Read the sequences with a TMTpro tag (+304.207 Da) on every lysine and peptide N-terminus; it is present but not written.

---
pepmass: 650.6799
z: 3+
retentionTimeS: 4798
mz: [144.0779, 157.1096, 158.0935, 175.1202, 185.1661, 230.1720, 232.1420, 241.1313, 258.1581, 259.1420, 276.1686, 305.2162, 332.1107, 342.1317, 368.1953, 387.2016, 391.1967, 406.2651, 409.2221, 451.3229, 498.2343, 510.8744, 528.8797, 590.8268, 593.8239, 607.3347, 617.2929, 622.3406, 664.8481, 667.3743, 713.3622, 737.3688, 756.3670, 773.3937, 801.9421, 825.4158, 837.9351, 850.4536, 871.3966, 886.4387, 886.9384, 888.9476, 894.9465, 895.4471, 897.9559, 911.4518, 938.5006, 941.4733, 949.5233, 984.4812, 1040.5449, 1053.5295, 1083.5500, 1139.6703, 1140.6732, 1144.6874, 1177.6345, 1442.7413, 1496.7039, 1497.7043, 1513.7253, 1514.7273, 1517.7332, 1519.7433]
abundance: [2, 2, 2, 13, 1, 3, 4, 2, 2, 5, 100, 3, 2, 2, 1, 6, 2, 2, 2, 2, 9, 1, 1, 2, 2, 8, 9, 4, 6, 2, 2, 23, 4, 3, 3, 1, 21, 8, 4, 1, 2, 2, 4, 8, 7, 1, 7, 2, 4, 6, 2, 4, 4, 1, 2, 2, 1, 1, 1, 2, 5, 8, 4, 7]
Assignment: TTDDIVLDRPEDTR, probability 0.99
Modified residues: only the fixed ones
Precursor error: +7.8 ppm
Intensity explained: 71%
Bonds covered: 10 of 13
From protein: KICSTOR complex protein SZT2 (Szt2, A2A9C3)
Organism: Mus musculus
Measured neutral mass: 1949.018 Da
Order not shown by the fragments: T2-D3, L7-D8, P10-E11
Ion assignments: 175.1202 is y1, 276.1686 is y2, 391.1967 is y3, 617.2929 is y5, 773.3937 is y6, 387.2016 is y6^2+, 607.3347 is y10^2+, 664.8481 is y11^2+, 406.2651 is b1, 622.3406 is b3, 737.3688 is b4, 850.4536 is b5, 949.5233 is b6, 1177.6345 is b8, 667.3743 is b9^2+, 837.9351 is b12^2+, 157.1096 is y1-H2O, 158.0935 is y1-NH3, 258.1581 is y2-H2O, 259.1420 is y2-NH3, 756.3670 is y6-NH3, 871.3966 is y7-NH3, 984.4812 is y8-NH3, 1083.5500 is y9-NH3, 713.3622 is y12-H2O^2+, 332.1107 is int. TDD, 342.1317 is int. PED, 498.2343 is int. DRPE, 305.2162 is whole tag

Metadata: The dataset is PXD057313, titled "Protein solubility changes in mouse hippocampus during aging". The analysed material came from Mus musculus. Sample details: run type: fraction series; material: hippocampus; fraction: 14. Digestion protease: trypsin. Spectra were recorded on Orbitrap Exploris 480 using HCD fragmentation.